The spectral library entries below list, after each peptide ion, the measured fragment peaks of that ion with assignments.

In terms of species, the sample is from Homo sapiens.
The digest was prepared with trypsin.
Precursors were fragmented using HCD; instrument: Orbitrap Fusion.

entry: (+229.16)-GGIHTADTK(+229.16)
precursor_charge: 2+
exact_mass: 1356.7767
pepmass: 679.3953
ions:
  156.122: 8
  157.131: 4
  158.134: 5
  173.149: 7
  175.118: 10
  175.156: 8
  177.752: 3
  188.159: 7
  226.276: 18
  230.170: 100  # cleaved tag
  239.113: 7  # internal HT
  248.181: 4
  259.196: 3  # a1
  287.191: 14  # b1
  313.241: 4
  316.216: 7  # a2
  339.306: 3
  344.212: 42  # b2
  376.275: 31  # y1
  429.302: 45  # a3
  433.300: 6
  442.249: 5  # y6-H2O^2
  451.249: 3  # y6^2
  457.297: 52  # b3
  459.319: 4
  477.323: 87  # y2
  566.358: 18  # a4
  592.343: 24  # y3
  594.354: 37  # b4
  602.335: 4
  641.415: 7
  651.367: 7
  657.380: 11
  662.347: 4
  663.387: 31  # y4
  664.381: 10
  667.411: 6  # a5
  670.389: 23  # prec-H2O^2
  677.396: 6  # b5-H2O
  695.402: 19  # b5
  716.353: 10
  720.403: 5
  727.344: 4
  746.398: 5
  748.436: 4  # b6-H2O
  764.434: 41  # y5
  766.442: 14  # b6
  881.466: 52  # b7
  901.493: 33  # y6
  982.502: 7
  999.518: 4
  1000.523: 10
  1071.579: 4
  1110.603: 4
  1127.614: 4
  1128.613: 18
  1181.647: 4
  1182.643: 13
  1183.650: 19
  1185.647: 12
  1198.661: 4
  1199.651: 36
  1200.652: 72
  1200.972: 6
Estimated probability: 99%